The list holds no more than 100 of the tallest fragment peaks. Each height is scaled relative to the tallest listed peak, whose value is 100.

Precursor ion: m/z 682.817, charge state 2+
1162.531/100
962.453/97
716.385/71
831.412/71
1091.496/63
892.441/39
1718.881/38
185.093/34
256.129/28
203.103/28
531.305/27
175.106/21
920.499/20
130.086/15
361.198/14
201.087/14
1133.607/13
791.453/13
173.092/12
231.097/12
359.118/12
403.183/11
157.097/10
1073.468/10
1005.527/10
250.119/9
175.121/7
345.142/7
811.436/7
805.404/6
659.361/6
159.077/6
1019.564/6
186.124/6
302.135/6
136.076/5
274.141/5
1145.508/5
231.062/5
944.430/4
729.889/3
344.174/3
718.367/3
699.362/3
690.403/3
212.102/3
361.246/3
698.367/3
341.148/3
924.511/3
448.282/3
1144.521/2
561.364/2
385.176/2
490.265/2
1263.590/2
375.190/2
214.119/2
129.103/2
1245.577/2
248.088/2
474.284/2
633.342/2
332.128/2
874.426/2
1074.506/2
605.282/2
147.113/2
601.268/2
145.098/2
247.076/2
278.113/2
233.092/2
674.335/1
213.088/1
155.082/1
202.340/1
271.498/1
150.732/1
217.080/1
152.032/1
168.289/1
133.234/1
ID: TTAEMDGQGIWR
Probability: 0.99
Calculated mass: 1363.6190 Da
Explained intensity: 67%
Backbone bonds with an ion: 11 of 11
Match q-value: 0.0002
Source protein: Acyl-CoA dehydrogenase family member 9, mitochondrial (LOC113505582, A0A7E5WTM1)
Position in protein: 212-223
Measured neutral mass: 1363.619 Da
Ion assignments: [(175.12, "y1"), (361.20, "y2"), (474.28, "y3"), (531.31, "y4"), (659.36, "y5"), (716.39, "y6"), (831.41, "y7"), (962.45, "y8"), (1091.50, "y9"), (1162.53, "y10"), (1263.59, "y11"), (203.10, "b2"), (274.14, "b3"), (403.18, "b4"), (344.17, "y2-NH3"), (699.36, "y6-NH3"), (1144.52, "y10-H2O"), (1145.51, "y10-NH3"), (1245.58, "y11-H2O"), (185.09, "b2-H2O"), (256.13, "b3-H2O"), (385.18, "b4-H2O"), (175.11, "a2"), (375.19, "a4"), (145.10, "internal TA-CO"), (155.08, "internal TA-H2O"), (173.09, "internal TA"), (201.09, "internal AE"), (247.08, "internal MD"), (302.14, "internal TAE"), (332.13, "internal AEM")]

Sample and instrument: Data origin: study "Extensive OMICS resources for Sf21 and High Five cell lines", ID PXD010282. Organisms in this study: Spodoptera frugiperda and Trichoplusia ni. Protease: trypsin. The peak lists were processed by MaxQuant, which moves fragments of known charge to their 1+ m/z.